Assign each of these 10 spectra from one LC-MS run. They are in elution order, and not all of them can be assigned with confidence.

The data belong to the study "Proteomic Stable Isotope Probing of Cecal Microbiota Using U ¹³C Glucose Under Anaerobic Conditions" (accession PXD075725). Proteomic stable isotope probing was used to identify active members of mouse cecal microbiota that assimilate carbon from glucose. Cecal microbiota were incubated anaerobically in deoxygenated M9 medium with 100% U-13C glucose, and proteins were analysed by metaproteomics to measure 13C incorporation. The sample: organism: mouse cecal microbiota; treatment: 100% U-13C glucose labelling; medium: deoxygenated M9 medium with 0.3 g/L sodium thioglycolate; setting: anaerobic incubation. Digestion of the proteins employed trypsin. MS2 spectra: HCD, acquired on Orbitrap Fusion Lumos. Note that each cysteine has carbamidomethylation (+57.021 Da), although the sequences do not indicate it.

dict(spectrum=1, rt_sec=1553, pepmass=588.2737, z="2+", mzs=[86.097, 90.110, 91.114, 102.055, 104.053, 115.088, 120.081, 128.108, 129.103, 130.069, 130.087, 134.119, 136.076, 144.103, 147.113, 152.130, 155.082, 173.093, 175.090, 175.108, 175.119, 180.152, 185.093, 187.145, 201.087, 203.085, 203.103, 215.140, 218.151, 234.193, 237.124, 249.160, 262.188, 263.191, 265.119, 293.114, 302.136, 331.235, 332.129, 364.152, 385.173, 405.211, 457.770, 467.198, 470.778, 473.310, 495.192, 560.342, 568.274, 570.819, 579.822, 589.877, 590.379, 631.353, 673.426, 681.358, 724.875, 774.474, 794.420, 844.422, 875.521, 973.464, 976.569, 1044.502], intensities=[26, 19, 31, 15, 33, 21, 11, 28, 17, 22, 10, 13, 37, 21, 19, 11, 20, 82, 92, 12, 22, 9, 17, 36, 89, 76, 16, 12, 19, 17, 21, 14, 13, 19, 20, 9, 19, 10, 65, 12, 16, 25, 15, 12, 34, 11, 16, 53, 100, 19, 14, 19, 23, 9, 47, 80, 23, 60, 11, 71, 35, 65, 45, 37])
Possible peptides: {"MAEYIYTER": "near certain, 99%"}
Theoretical neutral mass: 1174.5329 Da; Bonds covered: 7 of 8; Residues the ladder does not order: T7-E8
What each peak is:
175.119  y1
405.211  y3
568.274  y4
681.358  y5
844.422  y6
973.464  y7
1044.502  y8
203.085  b2
332.129  b3
495.192  b4
175.090  a2
467.198  a4
364.152  int. AEY
86.097  imm(L/I)
102.055  imm(E)
104.053  imm(M)
136.076  imm(Y)

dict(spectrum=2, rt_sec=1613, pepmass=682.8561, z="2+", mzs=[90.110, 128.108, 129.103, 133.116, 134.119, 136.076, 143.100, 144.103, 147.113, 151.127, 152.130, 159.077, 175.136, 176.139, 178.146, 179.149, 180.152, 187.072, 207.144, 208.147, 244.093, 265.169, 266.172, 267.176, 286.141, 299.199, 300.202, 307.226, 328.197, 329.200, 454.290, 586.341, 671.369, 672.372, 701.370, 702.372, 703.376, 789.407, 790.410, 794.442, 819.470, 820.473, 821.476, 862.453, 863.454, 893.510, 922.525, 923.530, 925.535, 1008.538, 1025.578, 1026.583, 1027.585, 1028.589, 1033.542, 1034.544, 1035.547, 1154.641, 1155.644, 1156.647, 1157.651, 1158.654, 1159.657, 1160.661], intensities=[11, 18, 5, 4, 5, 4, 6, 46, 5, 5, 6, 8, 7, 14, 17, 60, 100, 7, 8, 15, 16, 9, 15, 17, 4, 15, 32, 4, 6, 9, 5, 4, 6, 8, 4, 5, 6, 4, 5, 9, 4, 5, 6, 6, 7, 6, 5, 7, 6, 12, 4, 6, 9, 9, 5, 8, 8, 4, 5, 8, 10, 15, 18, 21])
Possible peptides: {"DAGLDVYEQVKK": "very likely, 90%"}
Theoretical neutral mass: 1363.6983 Da; Bonds covered: 6 of 11; Residues the ladder does not order: D1-A2, Y7-K11
What each peak is:
147.113  y1
794.442  y6
893.510  y7
1008.538  y8
187.072  b2
244.093  b3
129.103  y1-H2O
159.077  a2
136.076  imm(Y)

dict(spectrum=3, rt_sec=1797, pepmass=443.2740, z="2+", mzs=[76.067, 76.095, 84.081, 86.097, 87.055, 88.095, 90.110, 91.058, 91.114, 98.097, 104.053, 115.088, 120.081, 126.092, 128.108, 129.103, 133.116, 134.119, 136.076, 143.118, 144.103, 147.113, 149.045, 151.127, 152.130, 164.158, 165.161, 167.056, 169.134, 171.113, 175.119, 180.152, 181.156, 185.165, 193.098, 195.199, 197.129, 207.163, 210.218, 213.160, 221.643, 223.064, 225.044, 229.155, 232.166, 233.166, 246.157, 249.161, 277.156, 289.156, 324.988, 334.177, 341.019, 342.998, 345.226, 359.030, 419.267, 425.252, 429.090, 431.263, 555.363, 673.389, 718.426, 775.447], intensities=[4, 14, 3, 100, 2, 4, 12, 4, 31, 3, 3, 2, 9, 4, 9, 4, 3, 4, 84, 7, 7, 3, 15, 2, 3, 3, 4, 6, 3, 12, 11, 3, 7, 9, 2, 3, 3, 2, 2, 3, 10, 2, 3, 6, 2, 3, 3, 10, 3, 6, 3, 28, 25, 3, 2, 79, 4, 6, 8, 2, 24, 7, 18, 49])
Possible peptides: {"IVLEGLGGK": "likely, 75%", "VLGLELNK": "long shot, 10%"}
More than one peptide fits the precursor and some of the fragments.
What each peak is (best match):
147.113  y1
431.263  y5
673.389  y7
213.160  b2
129.103  y1-H2O
185.165  a2
84.081  imm(K-NH3)
86.097  imm(L/I)

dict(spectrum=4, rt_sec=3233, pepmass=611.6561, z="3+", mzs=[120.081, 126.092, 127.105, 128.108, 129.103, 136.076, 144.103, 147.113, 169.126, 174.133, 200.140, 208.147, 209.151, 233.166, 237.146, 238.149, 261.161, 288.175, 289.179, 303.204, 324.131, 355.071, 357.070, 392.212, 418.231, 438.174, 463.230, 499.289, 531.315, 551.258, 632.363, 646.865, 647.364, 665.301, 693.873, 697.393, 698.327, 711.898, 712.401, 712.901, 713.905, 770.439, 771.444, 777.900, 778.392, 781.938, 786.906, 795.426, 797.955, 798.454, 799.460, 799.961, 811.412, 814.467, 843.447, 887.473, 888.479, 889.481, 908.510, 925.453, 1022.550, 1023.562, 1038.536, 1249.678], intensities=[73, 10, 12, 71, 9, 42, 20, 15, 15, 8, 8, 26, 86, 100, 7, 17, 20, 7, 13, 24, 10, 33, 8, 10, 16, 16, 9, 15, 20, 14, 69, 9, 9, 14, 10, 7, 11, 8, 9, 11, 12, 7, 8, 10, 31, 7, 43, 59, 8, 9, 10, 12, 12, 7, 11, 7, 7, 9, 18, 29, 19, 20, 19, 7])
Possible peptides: {"FIADHNINLYTIDGVK": "near certain, 99%"}
Theoretical neutral mass: 1831.9468 Da; Bonds covered: 13 of 15; Residues the ladder does not order: A3-D4, G14-V15
What each peak is:
147.113  y1
303.204  y3
418.231  y4
531.315  y5
632.363  y6
795.426  y7
908.510  y8
1022.550  y9
1249.678  y11
693.873  y12^2+
786.906  y14^2+
843.447  y15^2+
261.161  b2
698.327  b6
811.412  b7
925.453  b8
463.230  b8^2+
1038.536  b9
129.103  y1-H2O
778.392  y7-NH3
777.900  y14-H2O^2+
233.166  a2
324.131  int. ADH
438.174  int. ADHN
120.081  imm(F)
136.076  imm(Y)
1023.562  y9 isotope

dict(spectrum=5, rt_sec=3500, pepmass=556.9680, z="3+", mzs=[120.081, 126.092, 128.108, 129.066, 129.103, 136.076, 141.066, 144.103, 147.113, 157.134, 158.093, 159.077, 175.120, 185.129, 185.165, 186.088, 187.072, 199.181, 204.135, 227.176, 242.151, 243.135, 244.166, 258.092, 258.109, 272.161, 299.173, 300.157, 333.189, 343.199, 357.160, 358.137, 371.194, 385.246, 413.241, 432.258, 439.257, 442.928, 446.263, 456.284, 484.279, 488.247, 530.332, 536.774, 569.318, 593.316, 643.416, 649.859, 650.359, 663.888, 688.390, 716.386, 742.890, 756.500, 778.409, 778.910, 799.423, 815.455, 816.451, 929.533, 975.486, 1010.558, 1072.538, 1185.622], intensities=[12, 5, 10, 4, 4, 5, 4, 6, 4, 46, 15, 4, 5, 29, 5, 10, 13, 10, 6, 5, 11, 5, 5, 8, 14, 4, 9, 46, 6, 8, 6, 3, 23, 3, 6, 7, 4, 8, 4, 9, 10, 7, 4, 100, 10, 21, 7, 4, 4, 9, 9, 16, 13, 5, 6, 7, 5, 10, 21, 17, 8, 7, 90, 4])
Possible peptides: {"IAGELLPCVFHVSAR": "near certain, 99%"}
Theoretical neutral mass: 1667.8817 Da; Bonds covered: 13 of 14; Residues the ladder does not order: S13-A14
What each peak is:
175.120  y1
333.189  y3
432.258  y4
569.318  y5
716.386  y6
815.455  y7
975.486  y8
488.247  y8^2+
1072.538  y9
536.774  y9^2+
1185.622  y10
593.316  y10^2+
649.859  y11^2+
742.890  y13^2+
778.409  y14^2+
185.129  b2
242.151  b3
371.194  b4
484.279  b5
158.093  y1-NH3
157.134  a2
343.199  a4
456.284  a5
129.066  int. AG
141.066  int. SA-H2O
159.077  int. SA
187.072  int. GE
199.181  int. LL-CO
227.176  int. LL
243.135  int. EL
258.092  int. PC
258.109  int. AGE
300.157  int. GEL
357.160  int. PCV
413.241  int. GELL
120.081  imm(F)
650.359  y11^2+ isotope
778.910  y14^2+ isotope

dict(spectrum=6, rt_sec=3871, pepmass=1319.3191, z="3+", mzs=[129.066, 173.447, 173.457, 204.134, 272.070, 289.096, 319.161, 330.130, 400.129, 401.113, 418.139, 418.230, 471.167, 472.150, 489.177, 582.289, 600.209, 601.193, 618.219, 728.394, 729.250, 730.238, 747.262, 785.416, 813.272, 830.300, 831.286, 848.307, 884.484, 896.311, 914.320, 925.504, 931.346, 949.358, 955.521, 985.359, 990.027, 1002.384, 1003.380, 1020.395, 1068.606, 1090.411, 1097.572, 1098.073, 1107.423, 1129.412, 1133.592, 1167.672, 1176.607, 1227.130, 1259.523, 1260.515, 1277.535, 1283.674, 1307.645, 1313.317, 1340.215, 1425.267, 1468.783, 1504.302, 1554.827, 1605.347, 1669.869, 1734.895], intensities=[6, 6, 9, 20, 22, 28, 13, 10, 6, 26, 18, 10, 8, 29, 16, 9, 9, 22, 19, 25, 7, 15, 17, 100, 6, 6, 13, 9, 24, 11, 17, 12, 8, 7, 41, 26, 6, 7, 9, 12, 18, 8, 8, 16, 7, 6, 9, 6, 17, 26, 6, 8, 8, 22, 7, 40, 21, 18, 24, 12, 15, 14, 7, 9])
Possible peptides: {"QCEAEETTASGIILTSASQEKPQEAEVIAVGPGGVVDGK": "near certain, 99%"}
Theoretical neutral mass: 3954.9368 Da; Bonds covered: 25 of 38; Residues the ladder does not order: Q1-C2, G11-I12, S16-A17, S18-Q19, K21-E26, P32-V35, G38-K39
What each peak is:
204.134  y2
319.161  y3
418.230  y4
728.394  y8
785.416  y9
884.484  y10
955.521  y11
1068.606  y12
1167.672  y13
925.504  y19^2+
990.027  y20^2+
1097.572  y22^2+
1176.607  y24^2+
1227.130  y25^2+
1283.674  y26^2+
1340.215  y27^2+
1425.267  y29^2+
1468.783  y30^2+
1504.302  y31^2+
1554.827  y32^2+
1605.347  y33^2+
1669.869  y34^2+
289.096  b2
418.139  b3
489.177  b4
618.219  b5
747.262  b6
848.307  b7
949.358  b8
1020.395  b9
1107.423  b10
1277.535  b12
272.070  b2-NH3
400.129  b3-H2O
401.113  b3-NH3
471.167  b4-H2O
472.150  b4-NH3
600.209  b5-H2O
601.193  b5-NH3
729.250  b6-H2O
730.238  b6-NH3
830.300  b7-H2O
831.286  b7-NH3
931.346  b8-H2O
1002.384  b9-H2O
1259.523  b12-H2O
1260.515  b12-NH3
1313.317  p-H2O^3+
330.130  int. EAE
1003.380  b9-H2O isotope
1098.073  y22^2+ isotope

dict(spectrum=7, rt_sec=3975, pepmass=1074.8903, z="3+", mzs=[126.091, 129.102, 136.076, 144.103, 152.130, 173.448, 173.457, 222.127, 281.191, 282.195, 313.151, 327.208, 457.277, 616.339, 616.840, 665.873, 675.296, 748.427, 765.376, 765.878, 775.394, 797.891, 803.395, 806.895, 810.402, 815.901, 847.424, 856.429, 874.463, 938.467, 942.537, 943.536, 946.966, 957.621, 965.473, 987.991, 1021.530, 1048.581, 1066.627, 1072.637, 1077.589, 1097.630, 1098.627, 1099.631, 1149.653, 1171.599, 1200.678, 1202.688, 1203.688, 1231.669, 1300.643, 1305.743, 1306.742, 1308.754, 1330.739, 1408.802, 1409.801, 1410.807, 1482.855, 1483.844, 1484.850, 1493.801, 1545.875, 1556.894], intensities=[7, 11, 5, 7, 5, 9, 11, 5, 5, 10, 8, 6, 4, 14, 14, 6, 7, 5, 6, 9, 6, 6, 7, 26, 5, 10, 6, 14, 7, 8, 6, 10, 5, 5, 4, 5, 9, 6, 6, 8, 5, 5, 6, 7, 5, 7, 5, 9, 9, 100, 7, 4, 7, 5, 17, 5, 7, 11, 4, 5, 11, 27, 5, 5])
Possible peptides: {"GDTATGATKPATVETGATVYVPLFVNQGDTIK": "very likely, 90%"}
Theoretical neutral mass: 3221.6456 Da; Bonds covered: 12 of 31; Residues the ladder does not order: G1-T8, P10-V13, T15-A17, P22-L23, N26-K32
What each peak is:
775.394  y7
874.463  y8
1021.530  y9
1231.669  y11
616.339  y11^2+
1330.739  y12
665.873  y12^2+
1493.801  y13
675.296  b8
803.395  b9
1171.599  b13
1300.643  b14
765.376  b17^2+
815.901  b18^2+
946.966  b20^2+
129.102  y1-H2O
806.895  b18-H2O^2+
856.429  b19-H2O^2+
987.991  b21-NH3^2+
136.076  imm(Y)
616.840  y11^2+ isotope
765.878  b17^2+ isotope

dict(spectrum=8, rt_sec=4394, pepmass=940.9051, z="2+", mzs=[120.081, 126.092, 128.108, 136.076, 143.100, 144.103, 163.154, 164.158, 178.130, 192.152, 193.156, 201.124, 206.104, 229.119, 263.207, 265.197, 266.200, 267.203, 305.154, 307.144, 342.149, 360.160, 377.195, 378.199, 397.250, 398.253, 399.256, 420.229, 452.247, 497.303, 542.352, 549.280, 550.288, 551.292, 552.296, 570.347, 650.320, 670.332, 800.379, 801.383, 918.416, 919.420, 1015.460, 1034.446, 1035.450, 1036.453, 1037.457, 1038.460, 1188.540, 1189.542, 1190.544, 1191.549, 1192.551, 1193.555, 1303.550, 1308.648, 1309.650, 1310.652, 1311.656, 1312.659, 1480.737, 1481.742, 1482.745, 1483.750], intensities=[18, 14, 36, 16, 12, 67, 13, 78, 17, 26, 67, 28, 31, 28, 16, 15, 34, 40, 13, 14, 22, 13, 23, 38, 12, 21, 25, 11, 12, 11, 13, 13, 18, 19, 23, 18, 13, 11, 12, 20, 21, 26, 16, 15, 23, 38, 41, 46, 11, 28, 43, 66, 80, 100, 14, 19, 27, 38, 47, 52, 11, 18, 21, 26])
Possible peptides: {"EVMAFCQSFMTELCK": "very likely, 90%"}
Theoretical neutral mass: 1879.7977 Da; Bonds covered: 7 of 14; Residues the ladder does not order: E1-V2, A4-F5, C6-Q7, S8-M10, T11-E12, C14-K15
What each peak is:
307.144  y2
420.229  y3
650.320  y5
1015.460  y8
1303.550  y10
229.119  b2
360.160  b3
342.149  b3-H2O
201.124  a2
120.081  imm(F)

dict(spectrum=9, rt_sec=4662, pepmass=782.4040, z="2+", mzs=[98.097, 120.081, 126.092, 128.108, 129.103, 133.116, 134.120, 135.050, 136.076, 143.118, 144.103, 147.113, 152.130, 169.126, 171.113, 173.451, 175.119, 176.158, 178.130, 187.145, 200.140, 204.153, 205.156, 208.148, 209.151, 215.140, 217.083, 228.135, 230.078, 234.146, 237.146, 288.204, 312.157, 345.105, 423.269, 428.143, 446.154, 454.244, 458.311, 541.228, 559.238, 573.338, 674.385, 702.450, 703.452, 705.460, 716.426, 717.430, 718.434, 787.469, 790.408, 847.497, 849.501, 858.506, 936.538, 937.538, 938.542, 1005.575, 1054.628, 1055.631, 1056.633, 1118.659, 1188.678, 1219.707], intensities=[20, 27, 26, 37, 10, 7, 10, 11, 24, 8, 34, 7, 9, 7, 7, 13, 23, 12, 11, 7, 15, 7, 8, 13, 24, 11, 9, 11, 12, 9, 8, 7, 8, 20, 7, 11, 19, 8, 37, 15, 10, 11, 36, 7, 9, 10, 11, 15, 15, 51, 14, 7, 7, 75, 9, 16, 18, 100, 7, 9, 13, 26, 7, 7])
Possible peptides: {"GGDDTLFALTDGILR": "near certain, 99%"}
Theoretical neutral mass: 1562.7940 Da; Bonds covered: 11 of 14; Residues the ladder does not order: G1-D3, G12-I13
What each peak is:
175.119  y1
288.204  y2
458.311  y4
573.338  y5
674.385  y6
787.469  y7
858.506  y8
1005.575  y9
1118.659  y10
1219.707  y11
230.078  b3
345.105  b4
446.154  b5
559.238  b6
428.143  b5-H2O
541.228  b6-H2O
143.118  int. GI-CO
171.113  int. GI
187.145  int. TL-CO
215.140  int. TL
217.083  int. DT
120.081  imm(F)

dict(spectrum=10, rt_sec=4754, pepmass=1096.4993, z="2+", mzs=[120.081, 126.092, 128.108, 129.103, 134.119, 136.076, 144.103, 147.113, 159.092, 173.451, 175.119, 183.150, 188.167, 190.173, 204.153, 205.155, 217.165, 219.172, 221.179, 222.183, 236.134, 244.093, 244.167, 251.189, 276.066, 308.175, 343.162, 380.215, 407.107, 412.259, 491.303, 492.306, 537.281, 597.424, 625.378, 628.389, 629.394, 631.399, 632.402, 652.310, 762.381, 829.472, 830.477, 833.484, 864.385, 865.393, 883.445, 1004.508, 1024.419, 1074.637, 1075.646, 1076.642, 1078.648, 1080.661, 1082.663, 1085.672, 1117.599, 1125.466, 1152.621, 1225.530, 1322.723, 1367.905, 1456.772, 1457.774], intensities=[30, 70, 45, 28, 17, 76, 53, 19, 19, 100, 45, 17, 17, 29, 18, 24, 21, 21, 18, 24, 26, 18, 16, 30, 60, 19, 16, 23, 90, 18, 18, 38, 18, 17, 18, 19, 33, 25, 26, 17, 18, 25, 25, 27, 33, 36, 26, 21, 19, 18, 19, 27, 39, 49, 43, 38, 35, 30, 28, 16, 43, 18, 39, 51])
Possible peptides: {"CDMVDDPELLELVDMEIR": "very likely, 90%"}
Theoretical neutral mass: 2190.9847 Da; Bonds covered: 7 of 17; Residues the ladder does not order: C1-D2, V4-D6, P7-L9, E11-L12, V13-I17
What each peak is:
175.119  y1
762.381  y6
1004.508  y8
1117.599  y9
1456.772  y12
276.066  b2
407.107  b3
1457.774  y12 isotope